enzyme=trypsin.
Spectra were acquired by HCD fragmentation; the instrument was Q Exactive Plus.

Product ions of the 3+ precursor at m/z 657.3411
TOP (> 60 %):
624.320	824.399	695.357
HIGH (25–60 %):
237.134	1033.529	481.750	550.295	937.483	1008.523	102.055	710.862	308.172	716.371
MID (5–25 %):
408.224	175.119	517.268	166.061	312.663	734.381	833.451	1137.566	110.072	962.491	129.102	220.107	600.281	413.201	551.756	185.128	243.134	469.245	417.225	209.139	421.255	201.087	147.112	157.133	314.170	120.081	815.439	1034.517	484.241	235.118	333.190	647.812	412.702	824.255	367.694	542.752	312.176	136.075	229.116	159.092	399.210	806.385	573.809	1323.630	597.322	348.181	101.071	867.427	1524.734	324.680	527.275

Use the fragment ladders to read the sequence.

Precursor record: m/z 657.3411 | charge 3+ | neutral mass 1969.001 Da.

From a start of water plus a proton (19.018), the y ions read from the C-terminal end:
y1 175.119: +156.101 = R
y2 312.176: +137.057 = H
y3 399.210: +87.034 = S
y5 624.320: +225.110 = maybe P + Q; order not shown
y6 695.357: +71.037 = A
y7 824.399: +129.042 = E
y8 937.483: +113.084 = L/I
y9 1008.523: +71.040 = A
y10 1137.566: +129.043 = E
Difference between MH+ and the last y ion: 832.44 = a stretch that the mass alone does not identify

The b series goes from the N-terminus, and its starting value is a proton (1.007):
b2 237.134: +236.127 = maybe H + V; order not shown
b3 308.172: +71.038 = A
b4 421.255: +113.083 = L/I
b5 550.295: +129.040 = E
b7 734.381: +184.086 = maybe P + S; order not shown
b8 833.451: +99.070 = V
b9 962.491: +129.040 = E
b10 1033.529: +71.038 = A

The steps fix [236.127]ALE[184.086]VEALEA[225.110]SHR, where a mass stands for residues that they leave open. L stands for leucine or isoleucine, which have the same mass.

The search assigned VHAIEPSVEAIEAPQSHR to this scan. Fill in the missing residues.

The gap of 236.127 is VH, calculated 236.127.
The gap of 184.086 is PS, calculated 184.085.
The gap of 225.110 is PQ, calculated 225.111.
Peptide mass: 1969.002 Da (calculated).

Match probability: 0.99
Assigned peaks: 175.119 -> y1, 312.176 -> y2, 399.210 -> y3, 624.320 -> y5, 312.663 -> y5^2+, 695.357 -> y6, 348.181 -> y6^2+, 824.399 -> y7, 412.702 -> y7^2+, 937.483 -> y8, 469.245 -> y8^2+, 1008.523 -> y9, 1137.566 -> y10, 710.862 -> y13^2+, 237.134 -> b2, 308.172 -> b3, 421.255 -> b4, 550.295 -> b5, 734.381 -> b7, 367.694 -> b7^2+, 833.451 -> b8, 417.225 -> b8^2+, 962.491 -> b9, 481.750 -> b9^2+, 1033.529 -> b10, 517.268 -> b10^2+, 573.809 -> b11^2+, 806.385 -> y7-H2O, 716.371 -> b7-H2O, 815.439 -> b8-H2O, 408.224 -> b8-H2O^2+, 209.139 -> a2, 157.133 -> int AI-CO, 185.128 -> int AI, 201.087 -> int EA, 229.116 -> int VE, 243.134 -> int IE, 314.170 -> int AIE, 413.201 -> int EPSV, 484.241 -> int PSVEA, 597.322 -> int PSVEAI, 101.071 -> imm Q, 102.055 -> imm E, 110.072 -> imm H